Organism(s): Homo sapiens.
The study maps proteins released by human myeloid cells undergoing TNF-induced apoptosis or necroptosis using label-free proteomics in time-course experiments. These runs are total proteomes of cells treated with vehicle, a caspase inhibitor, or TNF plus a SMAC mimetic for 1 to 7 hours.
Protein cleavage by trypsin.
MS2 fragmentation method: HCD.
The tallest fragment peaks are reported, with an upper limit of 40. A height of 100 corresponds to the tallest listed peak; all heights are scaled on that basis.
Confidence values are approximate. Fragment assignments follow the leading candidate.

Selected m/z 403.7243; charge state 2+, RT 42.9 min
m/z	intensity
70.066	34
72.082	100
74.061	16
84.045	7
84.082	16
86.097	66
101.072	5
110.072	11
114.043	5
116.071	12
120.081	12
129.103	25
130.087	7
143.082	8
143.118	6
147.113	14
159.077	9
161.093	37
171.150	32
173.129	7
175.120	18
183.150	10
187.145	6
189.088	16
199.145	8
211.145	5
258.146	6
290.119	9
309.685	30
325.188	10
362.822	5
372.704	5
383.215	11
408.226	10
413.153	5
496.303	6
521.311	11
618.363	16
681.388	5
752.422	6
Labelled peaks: 70.066 is immonium P; 74.061 is a1+; 84.082 is immonium K-NH3; 86.097 is immonium L/I; 120.081 is immonium F; 129.103 is y1-H2O+; 130.087 is y1-NH3+; 147.113 is y1+; 161.093 is a2+; 183.150 is internal-PL-CO; 189.088 is b2+; 211.145 is internal-PL; 258.146 is a3+; 309.685 is y5++; 325.188 is internal-PLN; 408.226 is y3+; 521.311 is y4+; 618.363 is y5+
Putative IDs:
1. TSPLNFK, probability 0.95
Elemental formula: C37H59N9O11
Error: +0.8 ppm
Matched intensity: 55%
Backbone bonds with an ion: 4 of 6